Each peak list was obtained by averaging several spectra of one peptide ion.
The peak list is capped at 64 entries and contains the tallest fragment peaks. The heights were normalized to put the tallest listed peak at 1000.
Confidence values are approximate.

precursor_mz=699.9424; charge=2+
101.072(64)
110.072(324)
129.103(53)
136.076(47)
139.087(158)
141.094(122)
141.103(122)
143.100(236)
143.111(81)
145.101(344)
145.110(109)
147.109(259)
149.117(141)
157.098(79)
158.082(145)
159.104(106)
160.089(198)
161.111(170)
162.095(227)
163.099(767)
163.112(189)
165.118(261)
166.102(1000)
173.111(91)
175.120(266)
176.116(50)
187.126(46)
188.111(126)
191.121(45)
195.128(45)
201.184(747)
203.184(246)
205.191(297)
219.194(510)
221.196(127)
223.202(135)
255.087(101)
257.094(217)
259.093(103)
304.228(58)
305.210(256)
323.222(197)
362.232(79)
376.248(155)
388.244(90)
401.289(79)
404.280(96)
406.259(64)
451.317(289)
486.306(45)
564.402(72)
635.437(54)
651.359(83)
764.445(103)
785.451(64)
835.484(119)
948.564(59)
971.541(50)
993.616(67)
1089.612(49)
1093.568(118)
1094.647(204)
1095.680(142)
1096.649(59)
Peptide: (itraq8)-TSTGLALK(itraq8) (very likely)
Mods: an iTRAQ 8-plex tag on the N-terminus and an iTRAQ 8-plex tag on K8 | Formula: C48[13C]14H111N15[15N]2O18 | Monoisotopic mass: 1397.8703 Da | Explained intensity: 11% | Cleavages seen: 5 of 7 | Species: Escherichia coli
Explained peaks:
whole tag	305.210
b1+	406.259
y1+	451.317
y2+	564.402
y3+	635.437
b4+	651.359
b5+	764.445
b6+	835.484
b7+	948.564
y7+	993.616

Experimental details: The analysed material came from Escherichia coli. Fragmentation was carried out by HCD.